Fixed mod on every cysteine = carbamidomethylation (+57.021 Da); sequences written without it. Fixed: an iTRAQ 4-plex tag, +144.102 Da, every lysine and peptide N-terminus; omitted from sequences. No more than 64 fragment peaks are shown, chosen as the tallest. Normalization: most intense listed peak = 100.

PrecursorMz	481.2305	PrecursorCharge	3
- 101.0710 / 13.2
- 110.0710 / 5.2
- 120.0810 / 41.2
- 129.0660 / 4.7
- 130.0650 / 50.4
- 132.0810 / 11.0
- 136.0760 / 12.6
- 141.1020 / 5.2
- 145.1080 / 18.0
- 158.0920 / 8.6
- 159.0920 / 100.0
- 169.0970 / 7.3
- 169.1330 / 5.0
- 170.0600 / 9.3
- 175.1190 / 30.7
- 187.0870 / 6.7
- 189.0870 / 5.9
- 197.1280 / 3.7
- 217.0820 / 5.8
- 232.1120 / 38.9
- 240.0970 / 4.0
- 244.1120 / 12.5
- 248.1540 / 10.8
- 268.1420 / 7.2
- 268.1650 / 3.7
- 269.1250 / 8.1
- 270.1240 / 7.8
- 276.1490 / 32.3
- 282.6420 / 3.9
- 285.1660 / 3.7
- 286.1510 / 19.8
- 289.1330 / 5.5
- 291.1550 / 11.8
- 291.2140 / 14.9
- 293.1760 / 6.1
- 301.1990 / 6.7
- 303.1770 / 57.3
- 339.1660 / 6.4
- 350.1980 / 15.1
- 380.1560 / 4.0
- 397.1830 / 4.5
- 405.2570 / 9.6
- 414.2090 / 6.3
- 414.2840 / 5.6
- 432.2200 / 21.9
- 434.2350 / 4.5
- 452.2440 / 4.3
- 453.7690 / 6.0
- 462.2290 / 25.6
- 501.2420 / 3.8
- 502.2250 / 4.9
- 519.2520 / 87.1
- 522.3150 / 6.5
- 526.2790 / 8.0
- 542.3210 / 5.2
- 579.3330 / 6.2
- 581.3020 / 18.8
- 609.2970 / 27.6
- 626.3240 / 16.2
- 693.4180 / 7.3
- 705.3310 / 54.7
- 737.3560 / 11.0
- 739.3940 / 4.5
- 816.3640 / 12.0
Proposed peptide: MWFQWSEQR (confidence 0.99)
PTMs: only the fixed ones
Calculated mass: 1440.6730 Da
Explained intensity: 63%
Bonds covered: 8 of 8
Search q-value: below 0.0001
Peak assignments: 101.07 is immonium Q, 120.08 is immonium F, 145.11 is cleaved tag, 158.09 is y1-NH3+, 159.09 is immonium W, 175.12 is y1+, 189.09 is internal-SE-CO, 217.08 is internal-SE, 248.15 is a1+, 276.15 is b1+, 285.17 is y2-H2O+, 286.15 is y2-NH3+, 303.18 is y2+, 414.21 is y3-H2O+, 432.22 is y3+, 434.24 is a2+, 462.23 is b2+, 501.24 is y4-H2O+, 502.23 is y4-NH3+, 519.25 is y4+, 581.30 is a3+, 609.30 is b3+, 705.33 is y5+, 737.36 is b4+, 816.36 is y6-NH3+

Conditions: Taxon: Mus musculus. Recorded for this sample: material: sperm; itraq mix: Cmtm4 knockout and wild type. Proteins were proteolysed with trypsin. Recorded on Q Exactive.